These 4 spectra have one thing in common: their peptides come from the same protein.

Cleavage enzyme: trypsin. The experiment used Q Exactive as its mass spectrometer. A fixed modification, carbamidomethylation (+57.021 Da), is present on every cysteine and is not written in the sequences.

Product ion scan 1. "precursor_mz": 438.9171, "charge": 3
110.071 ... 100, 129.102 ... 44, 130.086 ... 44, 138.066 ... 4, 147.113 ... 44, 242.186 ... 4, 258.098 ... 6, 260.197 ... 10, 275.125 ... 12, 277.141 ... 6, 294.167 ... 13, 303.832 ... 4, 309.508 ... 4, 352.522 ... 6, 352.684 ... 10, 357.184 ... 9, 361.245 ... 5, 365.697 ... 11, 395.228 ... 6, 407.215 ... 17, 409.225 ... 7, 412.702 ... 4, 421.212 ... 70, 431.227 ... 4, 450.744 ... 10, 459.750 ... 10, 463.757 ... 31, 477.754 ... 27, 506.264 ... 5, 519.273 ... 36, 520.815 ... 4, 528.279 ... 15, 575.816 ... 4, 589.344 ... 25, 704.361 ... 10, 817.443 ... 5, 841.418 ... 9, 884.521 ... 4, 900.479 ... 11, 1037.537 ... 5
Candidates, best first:
- HHRPGQQITLK, very high, 99%
Matched peaks: 110.07: immonium H, 129.10: y1-H2O, 130.09: y1-NH3, 138.07: b2++, 147.11: y1, 242.19: y2-H2O, 260.20: y2, 275.13: b2, 294.17: internal HR, 357.18: b6++, 361.25: y3, 412.70: b7-NH3++, 421.21: b7++, 431.23: b3, 477.75: b8++, 519.27: b9-H2O++, 520.82: y9++, 528.28: b4, 575.82: b10-H2O++, 589.34: y10++, 841.42: b7, 884.52: y8, 1037.54: b9-H2O

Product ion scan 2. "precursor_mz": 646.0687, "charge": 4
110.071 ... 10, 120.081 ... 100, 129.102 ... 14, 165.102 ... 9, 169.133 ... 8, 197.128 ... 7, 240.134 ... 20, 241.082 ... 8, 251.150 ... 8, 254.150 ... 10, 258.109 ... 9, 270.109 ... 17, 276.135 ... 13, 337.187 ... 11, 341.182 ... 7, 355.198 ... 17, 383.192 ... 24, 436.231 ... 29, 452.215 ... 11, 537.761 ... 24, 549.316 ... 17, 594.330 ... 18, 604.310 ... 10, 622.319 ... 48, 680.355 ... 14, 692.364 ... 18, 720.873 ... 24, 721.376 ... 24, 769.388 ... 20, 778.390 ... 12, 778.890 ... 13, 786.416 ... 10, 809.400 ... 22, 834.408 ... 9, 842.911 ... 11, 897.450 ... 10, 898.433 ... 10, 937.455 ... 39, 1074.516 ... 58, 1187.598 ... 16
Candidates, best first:
- [-17.0265]-QKPDGIFQEDGPVIHQEMIGGFR, very high, 99%
Matched peaks: 110.07: immonium H, 120.08: immonium F, 169.13: internal PV-CO, 197.13: internal PV, 240.13: b2, 251.15: internal IH, 254.15: internal GPV, 258.11: internal QE, 270.11: internal PDG, 276.14: internal FQ, 337.19: b3, 341.18: internal KPD, 383.19: internal PDGI, 436.23: y4, 452.22: b4, 537.76: y9++, 549.32: y5, 604.31: b6-H2O, 622.32: b6, 680.36: y6, 692.36: y12++, 720.87: y13++, 721.38: y13++ iso1, 769.39: b7, 778.39: y14++, 778.89: y14++ iso1, 809.40: y7, 842.91: y15++, 897.45: b8, 898.43: y16-NH3++, 937.46: y8, 1074.52: y9, 1187.60: y10

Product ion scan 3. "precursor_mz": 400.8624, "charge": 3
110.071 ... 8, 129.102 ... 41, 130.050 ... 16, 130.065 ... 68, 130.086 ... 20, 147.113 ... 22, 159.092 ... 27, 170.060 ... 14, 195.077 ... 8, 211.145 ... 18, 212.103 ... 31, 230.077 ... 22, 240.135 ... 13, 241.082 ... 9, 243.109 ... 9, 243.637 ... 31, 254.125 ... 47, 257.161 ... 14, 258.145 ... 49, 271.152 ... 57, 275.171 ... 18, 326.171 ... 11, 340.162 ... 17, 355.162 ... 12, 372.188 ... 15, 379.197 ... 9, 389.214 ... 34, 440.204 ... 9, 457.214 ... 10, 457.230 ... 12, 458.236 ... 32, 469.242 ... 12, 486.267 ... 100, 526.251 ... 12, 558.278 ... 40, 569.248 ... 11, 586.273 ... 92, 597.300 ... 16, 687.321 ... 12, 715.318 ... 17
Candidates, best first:
- NRWEEPNQK, very high, 99%
Matched peaks: 129.10: y1-H2O, 130.09: y1-NH3, 147.11: y1, 159.09: immonium W, 212.10: internal PN, 243.11: internal NQ, 243.64: y4++, 254.13: b2-NH3, 257.16: y2-H2O, 258.15: y2-NH3, 271.15: b2, 275.17: y2, 340.16: internal PNQ, 372.19: y3-NH3, 389.21: y3, 440.20: b3-NH3, 457.23: b3, 469.24: y4-NH3, 486.27: y4, 558.28: a4, 569.25: b4-NH3, 586.27: b4, 597.30: y5-H2O, 687.32: a5, 715.32: b5

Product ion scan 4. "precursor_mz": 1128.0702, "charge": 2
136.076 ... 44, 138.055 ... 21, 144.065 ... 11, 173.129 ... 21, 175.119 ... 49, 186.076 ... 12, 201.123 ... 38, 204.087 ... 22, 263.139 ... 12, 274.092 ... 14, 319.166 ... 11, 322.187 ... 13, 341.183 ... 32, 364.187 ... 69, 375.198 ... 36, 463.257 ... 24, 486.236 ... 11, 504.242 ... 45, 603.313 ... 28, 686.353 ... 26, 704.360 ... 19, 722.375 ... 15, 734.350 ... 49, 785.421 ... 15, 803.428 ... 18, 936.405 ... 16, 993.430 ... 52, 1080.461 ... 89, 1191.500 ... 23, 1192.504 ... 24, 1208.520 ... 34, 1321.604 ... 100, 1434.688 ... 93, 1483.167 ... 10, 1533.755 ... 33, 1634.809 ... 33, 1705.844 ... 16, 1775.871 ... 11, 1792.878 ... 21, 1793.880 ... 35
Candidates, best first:
- SIYVSATVILQSGSDMVEAER, very high, 99%
Matched peaks: 136.08: immonium Y, 173.13: a2, 175.12: y1, 201.12: b2, 263.14: internal YV, 364.19: b3, 375.20: y3, 463.26: b4, 486.24: y4-H2O, 504.24: y4, 603.31: y5, 704.36: b7-H2O, 722.38: b7, 734.35: y6, 803.43: b8-H2O, 936.41: y8, 993.43: y9, 1080.46: y10, 1191.50: y11-NH3, 1192.50: y11-NH3 iso1, 1208.52: y11, 1321.60: y12, 1434.69: y13, 1533.76: y14, 1634.81: y15, 1705.84: y16, 1792.88: y17, 1793.88: y17 iso1

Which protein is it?
Complement C3 (C3, Q2UVX4, Bos taurus).